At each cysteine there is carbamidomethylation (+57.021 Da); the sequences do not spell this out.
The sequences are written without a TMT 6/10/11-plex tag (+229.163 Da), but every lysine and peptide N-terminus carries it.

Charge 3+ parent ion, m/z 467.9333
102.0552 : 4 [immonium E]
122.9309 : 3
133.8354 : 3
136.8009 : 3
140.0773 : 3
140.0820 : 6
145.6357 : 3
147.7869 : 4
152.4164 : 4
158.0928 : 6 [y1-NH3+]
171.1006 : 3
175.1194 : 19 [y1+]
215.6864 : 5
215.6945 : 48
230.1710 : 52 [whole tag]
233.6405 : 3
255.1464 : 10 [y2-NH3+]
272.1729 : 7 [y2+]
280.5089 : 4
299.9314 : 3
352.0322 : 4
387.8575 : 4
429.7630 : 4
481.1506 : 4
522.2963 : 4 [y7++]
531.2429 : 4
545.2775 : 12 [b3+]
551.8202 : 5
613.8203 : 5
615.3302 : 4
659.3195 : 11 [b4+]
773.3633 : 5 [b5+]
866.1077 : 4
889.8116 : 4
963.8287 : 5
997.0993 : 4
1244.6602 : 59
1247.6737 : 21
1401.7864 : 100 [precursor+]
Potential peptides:
1. EGENNKPR	0.99
Mods: only the fixed ones; Molecular formula: C53[13C]8H102N16[15N]2O19; Precursor mass error: +0.2 ppm; Taxon: Homo sapiens

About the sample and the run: The sample analysed here came from Homo sapiens. Conditions of this sample: strain: iPSC line with NKX2-1 GFP and SFTPC tdTomato reporters; material: iPSC-derived alveolar epithelial type 2 cells; genotype: doxycycline-inducible KRAS G12D in AAVS1; extract: whole proteome; tmt mix: doxycycline vs vehicle. For digestion, trypsin was used. Instrument: Q Exactive HF-X. Multiply charged fragments may be listed at their singly charged m/z, since the data were charge-deconvoluted.